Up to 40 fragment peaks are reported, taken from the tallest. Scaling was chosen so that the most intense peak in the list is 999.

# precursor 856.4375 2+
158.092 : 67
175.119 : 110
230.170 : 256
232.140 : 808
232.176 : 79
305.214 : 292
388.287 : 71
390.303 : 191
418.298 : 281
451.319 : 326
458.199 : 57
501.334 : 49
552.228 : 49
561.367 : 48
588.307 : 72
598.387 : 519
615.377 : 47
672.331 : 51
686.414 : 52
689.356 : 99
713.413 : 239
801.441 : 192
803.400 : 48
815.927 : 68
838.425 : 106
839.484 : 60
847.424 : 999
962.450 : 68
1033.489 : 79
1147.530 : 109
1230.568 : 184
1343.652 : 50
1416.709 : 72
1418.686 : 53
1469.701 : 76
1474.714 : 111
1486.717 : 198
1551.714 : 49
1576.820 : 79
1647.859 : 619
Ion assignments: y(1) = 175.119; y(2) = 232.140; y(5) = 588.307; y(6) = 689.356; y(8) = 847.424; y(9) = 962.450; y(10) = 1033.489; y(11) = 1147.530; b(1) = 418.298; y(1)-NH3 = 158.092; y(4)-NH3 = 458.199; y(6)-NH3 = 672.331; y(12)-CH4SO = 1230.568; b(2)-CH4SO = 501.334; b(3)-CH4SO = 615.377; b(4)-CH4SO = 686.414; b(5)-CH4SO = 801.441; a(1) = 390.303; whole tag = 305.214
Sequence: (tmtpro)-LM(ox)NADGTTLQDGR
P(correct): 99%
Close rivals: none
Theoretical neutral mass: 1710.8531 Da | Bonds covered: 9 of 12 | From protein: Dedicator of cytokinesis protein 5 (Dock5, B2RY04) | Protein positions: 554-566 | Measured neutral mass: 1710.860 Da | Stretches of unproven order: G6-T7, L9-D11

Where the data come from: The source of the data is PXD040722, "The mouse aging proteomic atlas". organism=Mus musculus. Digested with trypsin. MS used: Orbitrap Fusion Lumos.